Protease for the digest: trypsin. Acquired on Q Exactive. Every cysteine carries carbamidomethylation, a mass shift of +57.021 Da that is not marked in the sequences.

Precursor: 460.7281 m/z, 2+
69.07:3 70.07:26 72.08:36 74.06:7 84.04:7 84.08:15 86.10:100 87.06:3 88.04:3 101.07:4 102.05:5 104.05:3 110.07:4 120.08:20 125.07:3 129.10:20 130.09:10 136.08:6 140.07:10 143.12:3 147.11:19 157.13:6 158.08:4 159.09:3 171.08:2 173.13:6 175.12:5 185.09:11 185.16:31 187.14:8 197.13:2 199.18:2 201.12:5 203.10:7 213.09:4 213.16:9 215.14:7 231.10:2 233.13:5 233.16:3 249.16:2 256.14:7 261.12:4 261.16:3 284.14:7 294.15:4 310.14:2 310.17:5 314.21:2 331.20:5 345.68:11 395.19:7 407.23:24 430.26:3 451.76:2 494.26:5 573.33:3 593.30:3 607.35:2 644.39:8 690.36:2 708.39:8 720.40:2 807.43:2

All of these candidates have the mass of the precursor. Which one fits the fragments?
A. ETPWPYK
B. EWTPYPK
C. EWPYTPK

The answer is A, ETPWPYK. In terms of matched b and y ions, the counts are 7 for A, 2 for B and 1 for C.

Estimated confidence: 99%
Peak labels:
- imm. P, 70.07
- imm. T, 74.06
- imm. E-H2O, 84.04
- imm. K-NH3, 84.08
- a_1, 102.05
- y_1-H2O, 129.10
- y_1-NH3, 130.09
- imm. Y, 136.08
- y_1, 147.11
- imm. W, 159.09
- a_2, 203.10
- b_2-H2O, 213.09
- b_2, 231.10
- b_3-H2O, 310.14
- y_2, 310.17
- y_5++, 345.68
- y_3, 407.23
- y_4, 593.30
- y_5, 690.36